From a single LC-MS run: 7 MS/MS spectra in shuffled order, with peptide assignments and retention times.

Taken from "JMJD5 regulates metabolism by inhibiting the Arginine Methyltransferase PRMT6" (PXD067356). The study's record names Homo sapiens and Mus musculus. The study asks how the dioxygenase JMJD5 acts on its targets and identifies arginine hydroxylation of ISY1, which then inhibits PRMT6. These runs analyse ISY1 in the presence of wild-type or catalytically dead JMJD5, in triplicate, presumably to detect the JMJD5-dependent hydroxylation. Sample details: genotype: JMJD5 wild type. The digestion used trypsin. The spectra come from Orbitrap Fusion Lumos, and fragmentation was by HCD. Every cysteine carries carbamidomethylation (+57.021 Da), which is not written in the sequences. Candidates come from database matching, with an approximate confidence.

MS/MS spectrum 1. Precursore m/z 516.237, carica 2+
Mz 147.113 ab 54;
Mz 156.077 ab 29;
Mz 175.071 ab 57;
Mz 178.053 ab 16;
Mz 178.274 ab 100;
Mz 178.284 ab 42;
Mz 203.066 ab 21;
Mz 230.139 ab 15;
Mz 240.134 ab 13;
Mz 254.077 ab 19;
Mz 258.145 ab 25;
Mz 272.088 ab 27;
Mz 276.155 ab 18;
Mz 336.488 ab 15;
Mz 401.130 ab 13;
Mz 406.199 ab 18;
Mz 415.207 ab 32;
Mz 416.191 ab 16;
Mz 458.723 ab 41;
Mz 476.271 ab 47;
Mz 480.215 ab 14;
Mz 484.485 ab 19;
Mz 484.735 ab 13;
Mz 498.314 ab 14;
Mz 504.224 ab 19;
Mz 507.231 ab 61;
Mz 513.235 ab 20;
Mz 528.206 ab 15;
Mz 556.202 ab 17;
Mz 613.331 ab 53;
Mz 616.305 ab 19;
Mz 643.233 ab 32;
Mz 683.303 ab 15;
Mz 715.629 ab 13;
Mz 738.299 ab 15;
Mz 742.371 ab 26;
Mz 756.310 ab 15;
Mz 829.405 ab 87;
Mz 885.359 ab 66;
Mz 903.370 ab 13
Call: DSSEHSLEK (confident)
Identified fragments:
Mz 147.113 ab 54 annotation y1;
Mz 156.077 ab 29 annotation unassigned;
Mz 175.071 ab 57 annotation a2;
Mz 178.053 ab 16 annotation unassigned;
Mz 178.274 ab 100 annotation unassigned;
Mz 178.284 ab 42 annotation unassigned;
Mz 203.066 ab 21 annotation b2;
Mz 230.139 ab 15 annotation unassigned;
Mz 240.134 ab 13 annotation unassigned;
Mz 254.077 ab 19 annotation unassigned;
Mz 258.145 ab 25 annotation y2-H2O;
Mz 272.088 ab 27 annotation b3-H2O;
Mz 276.155 ab 18 annotation y2;
Mz 336.488 ab 15 annotation unassigned;
Mz 401.130 ab 13 annotation b4-H2O;
Mz 406.199 ab 18 annotation y7-H2O 2+;
Mz 415.207 ab 32 annotation y7 2+;
Mz 416.191 ab 16 annotation unassigned;
Mz 458.723 ab 41 annotation y8 2+;
Mz 476.271 ab 47 annotation y4;
Mz 480.215 ab 14 annotation unassigned;
Mz 484.485 ab 19 annotation unassigned;
Mz 484.735 ab 13 annotation unassigned;
Mz 498.314 ab 14 annotation unassigned;
Mz 504.224 ab 19 annotation unassigned;
Mz 507.231 ab 61 annotation p-H2O 2+;
Mz 513.235 ab 20 annotation unassigned;
Mz 528.206 ab 15 annotation a5;
Mz 556.202 ab 17 annotation b5;
Mz 613.331 ab 53 annotation y5;
Mz 616.305 ab 19 annotation unassigned;
Mz 643.233 ab 32 annotation b6;
Mz 683.303 ab 15 annotation unassigned;
Mz 715.629 ab 13 annotation unassigned;
Mz 738.299 ab 15 annotation b7-H2O;
Mz 742.371 ab 26 annotation y6;
Mz 756.310 ab 15 annotation b7;
Mz 829.405 ab 87 annotation y7;
Mz 885.359 ab 66 annotation b8;
Mz 903.370 ab 13 annotation unassigned
RT: 7.1 min

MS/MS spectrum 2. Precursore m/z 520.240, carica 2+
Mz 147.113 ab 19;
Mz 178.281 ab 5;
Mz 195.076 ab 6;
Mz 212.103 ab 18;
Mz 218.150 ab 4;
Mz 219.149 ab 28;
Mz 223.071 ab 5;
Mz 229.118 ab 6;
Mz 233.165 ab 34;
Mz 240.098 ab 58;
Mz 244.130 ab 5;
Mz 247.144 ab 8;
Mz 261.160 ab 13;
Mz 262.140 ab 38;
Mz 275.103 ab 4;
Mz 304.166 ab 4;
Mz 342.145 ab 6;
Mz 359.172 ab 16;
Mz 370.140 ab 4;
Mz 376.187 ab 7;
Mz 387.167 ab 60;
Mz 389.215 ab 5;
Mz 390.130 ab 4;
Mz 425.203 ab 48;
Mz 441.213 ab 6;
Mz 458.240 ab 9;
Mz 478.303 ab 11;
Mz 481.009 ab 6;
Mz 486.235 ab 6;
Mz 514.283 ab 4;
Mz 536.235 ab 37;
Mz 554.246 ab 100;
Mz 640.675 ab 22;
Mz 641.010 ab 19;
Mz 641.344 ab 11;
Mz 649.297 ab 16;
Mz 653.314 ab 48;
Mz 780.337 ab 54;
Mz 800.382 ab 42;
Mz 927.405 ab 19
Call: [-17.0265]-QQFVEYDK (confident)
Identified fragments:
Mz 147.113 ab 19 annotation y1;
Mz 178.281 ab 5 annotation unassigned;
Mz 195.076 ab 6 annotation unassigned;
Mz 212.103 ab 18 annotation a2;
Mz 218.150 ab 4 annotation unassigned;
Mz 219.149 ab 28 annotation FV-CO internal;
Mz 223.071 ab 5 annotation b2-NH3;
Mz 229.118 ab 6 annotation VE internal;
Mz 233.165 ab 34 annotation unassigned;
Mz 240.098 ab 58 annotation b2;
Mz 244.130 ab 5 annotation y2-H2O;
Mz 247.144 ab 8 annotation FV internal;
Mz 261.160 ab 13 annotation unassigned;
Mz 262.140 ab 38 annotation y2;
Mz 275.103 ab 4 annotation unassigned;
Mz 304.166 ab 4 annotation unassigned;
Mz 342.145 ab 6 annotation unassigned;
Mz 359.172 ab 16 annotation a3;
Mz 370.140 ab 4 annotation b3-NH3;
Mz 376.187 ab 7 annotation FVE internal;
Mz 387.167 ab 60 annotation b3;
Mz 389.215 ab 5 annotation unassigned;
Mz 390.130 ab 4 annotation unassigned;
Mz 425.203 ab 48 annotation y3;
Mz 441.213 ab 6 annotation unassigned;
Mz 458.240 ab 9 annotation a4;
Mz 478.303 ab 11 annotation unassigned;
Mz 481.009 ab 6 annotation unassigned;
Mz 486.235 ab 6 annotation b4;
Mz 514.283 ab 4 annotation unassigned;
Mz 536.235 ab 37 annotation y4-H2O;
Mz 554.246 ab 100 annotation y4;
Mz 640.675 ab 22 annotation unassigned;
Mz 641.010 ab 19 annotation unassigned;
Mz 641.344 ab 11 annotation unassigned;
Mz 649.297 ab 16 annotation unassigned;
Mz 653.314 ab 48 annotation y5;
Mz 780.337 ab 54 annotation unassigned;
Mz 800.382 ab 42 annotation y6;
Mz 927.405 ab 19 annotation unassigned
RT: 31.8 min

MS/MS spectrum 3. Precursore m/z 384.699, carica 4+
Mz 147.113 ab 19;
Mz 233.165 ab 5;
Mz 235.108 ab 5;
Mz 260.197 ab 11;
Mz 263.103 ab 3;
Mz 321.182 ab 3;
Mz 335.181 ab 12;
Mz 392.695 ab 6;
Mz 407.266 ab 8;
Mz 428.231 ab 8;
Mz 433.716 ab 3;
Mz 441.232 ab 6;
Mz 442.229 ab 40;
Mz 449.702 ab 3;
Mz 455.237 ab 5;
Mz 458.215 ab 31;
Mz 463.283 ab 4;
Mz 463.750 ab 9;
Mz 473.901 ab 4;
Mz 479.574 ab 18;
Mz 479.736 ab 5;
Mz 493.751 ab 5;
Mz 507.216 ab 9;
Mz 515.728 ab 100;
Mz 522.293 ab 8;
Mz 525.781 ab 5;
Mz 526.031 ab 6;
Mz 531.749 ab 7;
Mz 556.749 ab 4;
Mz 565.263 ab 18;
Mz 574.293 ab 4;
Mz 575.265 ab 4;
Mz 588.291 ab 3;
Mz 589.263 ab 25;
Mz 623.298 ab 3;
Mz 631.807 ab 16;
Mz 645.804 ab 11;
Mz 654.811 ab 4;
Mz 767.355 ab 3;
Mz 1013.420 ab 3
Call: VDNRRQNMDFLK (confident)
Identified fragments:
Mz 147.113 ab 19 annotation y1;
Mz 233.165 ab 5 annotation unassigned;
Mz 235.108 ab 5 annotation unassigned;
Mz 260.197 ab 11 annotation y2;
Mz 263.103 ab 3 annotation unassigned;
Mz 321.182 ab 3 annotation b5 2+;
Mz 335.181 ab 12 annotation unassigned;
Mz 392.695 ab 6 annotation unassigned;
Mz 407.266 ab 8 annotation y3;
Mz 428.231 ab 8 annotation unassigned;
Mz 433.716 ab 3 annotation b7-NH3 2+;
Mz 441.232 ab 6 annotation y10 3+;
Mz 442.229 ab 40 annotation b7 2+;
Mz 449.702 ab 3 annotation unassigned;
Mz 455.237 ab 5 annotation unassigned;
Mz 458.215 ab 31 annotation unassigned;
Mz 463.283 ab 4 annotation unassigned;
Mz 463.750 ab 9 annotation unassigned;
Mz 473.901 ab 4 annotation unassigned;
Mz 479.574 ab 18 annotation y11 3+;
Mz 479.736 ab 5 annotation unassigned;
Mz 493.751 ab 5 annotation unassigned;
Mz 507.216 ab 9 annotation unassigned;
Mz 515.728 ab 100 annotation unassigned;
Mz 522.293 ab 8 annotation y4;
Mz 525.781 ab 5 annotation unassigned;
Mz 526.031 ab 6 annotation unassigned;
Mz 531.749 ab 7 annotation unassigned;
Mz 556.749 ab 4 annotation b9-NH3 2+;
Mz 565.263 ab 18 annotation b9 2+;
Mz 574.293 ab 4 annotation unassigned;
Mz 575.265 ab 4 annotation unassigned;
Mz 588.291 ab 3 annotation unassigned;
Mz 589.263 ab 25 annotation unassigned;
Mz 623.298 ab 3 annotation unassigned;
Mz 631.807 ab 16 annotation unassigned;
Mz 645.804 ab 11 annotation unassigned;
Mz 654.811 ab 4 annotation unassigned;
Mz 767.355 ab 3 annotation unassigned;
Mz 1013.420 ab 3 annotation unassigned
RT: 26.6 min

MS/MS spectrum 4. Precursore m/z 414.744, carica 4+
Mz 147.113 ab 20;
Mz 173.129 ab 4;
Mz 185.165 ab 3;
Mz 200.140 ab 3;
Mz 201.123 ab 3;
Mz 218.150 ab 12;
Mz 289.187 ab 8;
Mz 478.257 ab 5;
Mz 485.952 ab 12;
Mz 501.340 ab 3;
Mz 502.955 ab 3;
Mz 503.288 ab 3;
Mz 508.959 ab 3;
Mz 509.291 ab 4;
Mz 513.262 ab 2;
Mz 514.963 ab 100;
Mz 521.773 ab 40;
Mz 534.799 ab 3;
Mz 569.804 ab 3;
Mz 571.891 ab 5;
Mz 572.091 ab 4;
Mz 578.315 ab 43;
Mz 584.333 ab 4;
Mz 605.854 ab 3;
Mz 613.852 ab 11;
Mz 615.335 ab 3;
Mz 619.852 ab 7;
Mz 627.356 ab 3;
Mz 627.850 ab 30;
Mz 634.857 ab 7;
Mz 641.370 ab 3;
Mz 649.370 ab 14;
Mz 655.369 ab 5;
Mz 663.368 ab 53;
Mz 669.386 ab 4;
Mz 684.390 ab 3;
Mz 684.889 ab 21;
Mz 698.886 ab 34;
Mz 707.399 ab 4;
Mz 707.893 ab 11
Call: ISTQNRRALDLVAAK (confident)
Identified fragments:
Mz 147.113 ab 20 annotation y1;
Mz 173.129 ab 4 annotation a2;
Mz 185.165 ab 3 annotation unassigned;
Mz 200.140 ab 3 annotation y2-H2O;
Mz 201.123 ab 3 annotation b2;
Mz 218.150 ab 12 annotation y2;
Mz 289.187 ab 8 annotation y3;
Mz 478.257 ab 5 annotation unassigned;
Mz 485.952 ab 12 annotation y13 3+;
Mz 501.340 ab 3 annotation y5;
Mz 502.955 ab 3 annotation unassigned;
Mz 503.288 ab 3 annotation unassigned;
Mz 508.959 ab 3 annotation unassigned;
Mz 509.291 ab 4 annotation unassigned;
Mz 513.262 ab 2 annotation unassigned;
Mz 514.963 ab 100 annotation y14 3+;
Mz 521.773 ab 40 annotation unassigned;
Mz 534.799 ab 3 annotation unassigned;
Mz 569.804 ab 3 annotation b10-NH3 2+;
Mz 571.891 ab 5 annotation unassigned;
Mz 572.091 ab 4 annotation unassigned;
Mz 578.315 ab 43 annotation b10 2+;
Mz 584.333 ab 4 annotation unassigned;
Mz 605.854 ab 3 annotation unassigned;
Mz 613.852 ab 11 annotation unassigned;
Mz 615.335 ab 3 annotation unassigned;
Mz 619.852 ab 7 annotation unassigned;
Mz 627.356 ab 3 annotation unassigned;
Mz 627.850 ab 30 annotation unassigned;
Mz 634.857 ab 7 annotation b11 2+;
Mz 641.370 ab 3 annotation unassigned;
Mz 649.370 ab 14 annotation unassigned;
Mz 655.369 ab 5 annotation unassigned;
Mz 663.368 ab 53 annotation unassigned;
Mz 669.386 ab 4 annotation y12-NH3 2+;
Mz 684.390 ab 3 annotation b12 2+;
Mz 684.889 ab 21 annotation unassigned;
Mz 698.886 ab 34 annotation unassigned;
Mz 707.399 ab 4 annotation unassigned;
Mz 707.893 ab 11 annotation unassigned
RT: 27.2 min

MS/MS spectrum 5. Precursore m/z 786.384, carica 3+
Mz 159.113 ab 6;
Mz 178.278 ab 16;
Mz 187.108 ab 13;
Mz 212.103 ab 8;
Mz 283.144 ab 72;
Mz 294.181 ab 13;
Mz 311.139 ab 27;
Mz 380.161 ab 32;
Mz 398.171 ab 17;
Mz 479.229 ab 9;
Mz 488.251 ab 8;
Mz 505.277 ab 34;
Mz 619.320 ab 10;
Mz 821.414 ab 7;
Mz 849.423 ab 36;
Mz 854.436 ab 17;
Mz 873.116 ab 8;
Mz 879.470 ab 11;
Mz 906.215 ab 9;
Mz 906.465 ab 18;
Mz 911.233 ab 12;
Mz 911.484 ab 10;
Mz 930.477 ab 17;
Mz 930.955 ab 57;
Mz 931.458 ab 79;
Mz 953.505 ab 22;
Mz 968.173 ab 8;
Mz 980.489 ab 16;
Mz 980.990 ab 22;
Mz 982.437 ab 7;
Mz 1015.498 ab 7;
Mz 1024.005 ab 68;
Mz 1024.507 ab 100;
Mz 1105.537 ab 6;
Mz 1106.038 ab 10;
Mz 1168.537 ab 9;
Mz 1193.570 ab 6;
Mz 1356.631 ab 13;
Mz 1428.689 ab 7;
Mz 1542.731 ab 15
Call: FYSVYGSGQRAFDLFNPNFK (confident)
Identified fragments:
Mz 159.113 ab 6 annotation SV-CO internal;
Mz 178.278 ab 16 annotation unassigned;
Mz 187.108 ab 13 annotation SV internal;
Mz 212.103 ab 8 annotation NP internal;
Mz 283.144 ab 72 annotation a2;
Mz 294.181 ab 13 annotation y2;
Mz 311.139 ab 27 annotation b2;
Mz 380.161 ab 32 annotation b3-H2O;
Mz 398.171 ab 17 annotation b3;
Mz 479.229 ab 9 annotation b4-H2O;
Mz 488.251 ab 8 annotation y4-NH3;
Mz 505.277 ab 34 annotation y4;
Mz 619.320 ab 10 annotation y5;
Mz 821.414 ab 7 annotation unassigned;
Mz 849.423 ab 36 annotation y15 2+;
Mz 854.436 ab 17 annotation unassigned;
Mz 873.116 ab 8 annotation unassigned;
Mz 879.470 ab 11 annotation y7;
Mz 906.215 ab 9 annotation unassigned;
Mz 906.465 ab 18 annotation unassigned;
Mz 911.233 ab 12 annotation unassigned;
Mz 911.484 ab 10 annotation unassigned;
Mz 930.477 ab 17 annotation unassigned;
Mz 930.955 ab 57 annotation y16 2+;
Mz 931.458 ab 79 annotation y16 2+ M+1;
Mz 953.505 ab 22 annotation unassigned;
Mz 968.173 ab 8 annotation unassigned;
Mz 980.489 ab 16 annotation y17 2+;
Mz 980.990 ab 22 annotation y17 2+ M+1;
Mz 982.437 ab 7 annotation unassigned;
Mz 1015.498 ab 7 annotation y18-NH3 2+;
Mz 1024.005 ab 68 annotation y18 2+;
Mz 1024.507 ab 100 annotation y18 2+ M+1;
Mz 1105.537 ab 6 annotation y19 2+;
Mz 1106.038 ab 10 annotation y19 2+ M+1;
Mz 1168.537 ab 9 annotation unassigned;
Mz 1193.570 ab 6 annotation unassigned;
Mz 1356.631 ab 13 annotation unassigned;
Mz 1428.689 ab 7 annotation unassigned;
Mz 1542.731 ab 15 annotation unassigned
RT: 47.5 min

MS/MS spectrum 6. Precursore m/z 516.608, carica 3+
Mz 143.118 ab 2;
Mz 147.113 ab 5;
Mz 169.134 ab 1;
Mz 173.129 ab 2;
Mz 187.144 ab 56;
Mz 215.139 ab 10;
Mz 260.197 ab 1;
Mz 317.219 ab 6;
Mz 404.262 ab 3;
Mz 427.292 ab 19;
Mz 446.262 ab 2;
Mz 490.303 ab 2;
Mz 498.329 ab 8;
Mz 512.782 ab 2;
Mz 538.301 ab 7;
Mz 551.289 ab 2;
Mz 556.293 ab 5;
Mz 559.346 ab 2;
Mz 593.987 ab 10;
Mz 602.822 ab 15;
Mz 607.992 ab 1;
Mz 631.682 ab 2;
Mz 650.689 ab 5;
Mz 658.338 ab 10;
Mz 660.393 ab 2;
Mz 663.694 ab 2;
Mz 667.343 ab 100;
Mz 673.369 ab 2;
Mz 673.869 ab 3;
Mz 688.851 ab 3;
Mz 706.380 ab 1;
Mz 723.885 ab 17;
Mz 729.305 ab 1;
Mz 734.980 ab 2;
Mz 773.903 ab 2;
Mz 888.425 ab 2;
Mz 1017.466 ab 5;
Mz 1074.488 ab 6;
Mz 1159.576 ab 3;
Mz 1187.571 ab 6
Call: TLEECRVTLEGLK (confident)
Identified fragments:
Mz 143.118 ab 2 annotation unassigned;
Mz 147.113 ab 5 annotation y1;
Mz 169.134 ab 1 annotation unassigned;
Mz 173.129 ab 2 annotation unassigned;
Mz 187.144 ab 56 annotation a2;
Mz 215.139 ab 10 annotation b2;
Mz 260.197 ab 1 annotation y2;
Mz 317.219 ab 6 annotation y3;
Mz 404.262 ab 3 annotation unassigned;
Mz 427.292 ab 19 annotation unassigned;
Mz 446.262 ab 2 annotation y4;
Mz 490.303 ab 2 annotation unassigned;
Mz 498.329 ab 8 annotation unassigned;
Mz 512.782 ab 2 annotation unassigned;
Mz 538.301 ab 7 annotation y9 2+;
Mz 551.289 ab 2 annotation unassigned;
Mz 556.293 ab 5 annotation unassigned;
Mz 559.346 ab 2 annotation y5;
Mz 593.987 ab 10 annotation unassigned;
Mz 602.822 ab 15 annotation y10 2+;
Mz 607.992 ab 1 annotation unassigned;
Mz 631.682 ab 2 annotation unassigned;
Mz 650.689 ab 5 annotation unassigned;
Mz 658.338 ab 10 annotation y11-H2O 2+;
Mz 660.393 ab 2 annotation y6;
Mz 663.694 ab 2 annotation unassigned;
Mz 667.343 ab 100 annotation y11 2+;
Mz 673.369 ab 2 annotation unassigned;
Mz 673.869 ab 3 annotation unassigned;
Mz 688.851 ab 3 annotation unassigned;
Mz 706.380 ab 1 annotation unassigned;
Mz 723.885 ab 17 annotation y12 2+;
Mz 729.305 ab 1 annotation unassigned;
Mz 734.980 ab 2 annotation unassigned;
Mz 773.903 ab 2 annotation unassigned;
Mz 888.425 ab 2 annotation b7;
Mz 1017.466 ab 5 annotation unassigned;
Mz 1074.488 ab 6 annotation unassigned;
Mz 1159.576 ab 3 annotation unassigned;
Mz 1187.571 ab 6 annotation unassigned
RT: 33.4 min

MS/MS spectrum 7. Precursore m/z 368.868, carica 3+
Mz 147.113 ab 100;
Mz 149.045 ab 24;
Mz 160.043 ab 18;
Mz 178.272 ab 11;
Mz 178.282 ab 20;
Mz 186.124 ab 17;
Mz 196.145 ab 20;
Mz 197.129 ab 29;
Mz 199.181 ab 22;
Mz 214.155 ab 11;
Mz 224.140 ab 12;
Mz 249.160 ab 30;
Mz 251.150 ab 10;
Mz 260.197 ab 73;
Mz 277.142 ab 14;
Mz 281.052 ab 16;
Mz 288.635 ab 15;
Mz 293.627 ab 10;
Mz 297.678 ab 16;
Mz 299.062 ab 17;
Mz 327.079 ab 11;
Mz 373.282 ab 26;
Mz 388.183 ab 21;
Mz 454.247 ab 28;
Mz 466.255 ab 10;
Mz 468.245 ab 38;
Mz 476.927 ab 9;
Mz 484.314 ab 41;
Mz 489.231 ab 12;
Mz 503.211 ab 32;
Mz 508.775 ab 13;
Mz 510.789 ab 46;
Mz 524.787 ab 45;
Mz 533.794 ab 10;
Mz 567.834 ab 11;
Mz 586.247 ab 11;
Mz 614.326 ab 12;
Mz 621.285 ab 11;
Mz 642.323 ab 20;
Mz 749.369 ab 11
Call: SGKDDTQIIK (confident)
Identified fragments:
Mz 147.113 ab 100 annotation y1;
Mz 149.045 ab 24 annotation unassigned;
Mz 160.043 ab 18 annotation unassigned;
Mz 178.272 ab 11 annotation unassigned;
Mz 178.282 ab 20 annotation unassigned;
Mz 186.124 ab 17 annotation unassigned;
Mz 196.145 ab 20 annotation unassigned;
Mz 197.129 ab 29 annotation unassigned;
Mz 199.181 ab 22 annotation unassigned;
Mz 214.155 ab 11 annotation unassigned;
Mz 224.140 ab 12 annotation unassigned;
Mz 249.160 ab 30 annotation unassigned;
Mz 251.150 ab 10 annotation unassigned;
Mz 260.197 ab 73 annotation y2;
Mz 277.142 ab 14 annotation unassigned;
Mz 281.052 ab 16 annotation unassigned;
Mz 288.635 ab 15 annotation unassigned;
Mz 293.627 ab 10 annotation b6-H2O 2+;
Mz 297.678 ab 16 annotation unassigned;
Mz 299.062 ab 17 annotation unassigned;
Mz 327.079 ab 11 annotation unassigned;
Mz 373.282 ab 26 annotation y3;
Mz 388.183 ab 21 annotation b4;
Mz 454.247 ab 28 annotation unassigned;
Mz 466.255 ab 10 annotation unassigned;
Mz 468.245 ab 38 annotation unassigned;
Mz 476.927 ab 9 annotation unassigned;
Mz 484.314 ab 41 annotation y4-NH3;
Mz 489.231 ab 12 annotation unassigned;
Mz 503.211 ab 32 annotation b5;
Mz 508.775 ab 13 annotation unassigned;
Mz 510.789 ab 46 annotation unassigned;
Mz 524.787 ab 45 annotation unassigned;
Mz 533.794 ab 10 annotation unassigned;
Mz 567.834 ab 11 annotation unassigned;
Mz 586.247 ab 11 annotation b6-H2O;
Mz 614.326 ab 12 annotation unassigned;
Mz 621.285 ab 11 annotation unassigned;
Mz 642.323 ab 20 annotation unassigned;
Mz 749.369 ab 11 annotation unassigned
RT: 18.5 min